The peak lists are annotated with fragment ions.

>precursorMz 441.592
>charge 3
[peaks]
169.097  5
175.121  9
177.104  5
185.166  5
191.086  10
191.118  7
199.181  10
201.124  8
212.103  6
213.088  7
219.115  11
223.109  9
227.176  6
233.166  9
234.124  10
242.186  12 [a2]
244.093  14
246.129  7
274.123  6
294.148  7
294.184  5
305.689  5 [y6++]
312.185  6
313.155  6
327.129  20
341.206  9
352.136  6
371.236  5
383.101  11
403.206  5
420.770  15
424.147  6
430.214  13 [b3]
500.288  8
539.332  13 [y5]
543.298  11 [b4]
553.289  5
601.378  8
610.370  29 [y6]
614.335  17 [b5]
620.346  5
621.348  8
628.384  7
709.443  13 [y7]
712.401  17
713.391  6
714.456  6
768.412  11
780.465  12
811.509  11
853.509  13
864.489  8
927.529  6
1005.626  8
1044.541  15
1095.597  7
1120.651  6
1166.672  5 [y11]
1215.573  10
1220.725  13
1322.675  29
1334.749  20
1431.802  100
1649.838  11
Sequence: (+57.02)-VLC(+57.02)LAVAVGHVK
Certainty: probable, 90%
PTMs: carbamidomethylation on the N-terminus and carbamidomethylation on C3; Backbone bonds with an ion: 6 of 11; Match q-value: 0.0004; Protein: Large ribosomal subunit protein uL1 (RPL10A, P62906); Protein positions: 162-173; Precursor neutral mass: 1321.754 Da

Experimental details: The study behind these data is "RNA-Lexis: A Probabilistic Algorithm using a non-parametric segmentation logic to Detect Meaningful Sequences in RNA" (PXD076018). Sample organism: Homo sapiens. The peptides come from proteins digested with trypsin. MS/MS acquired on Orbitrap Exploris 480. Processing: isotope clusters collapsed and converted to charge 1; other peaks left as measured.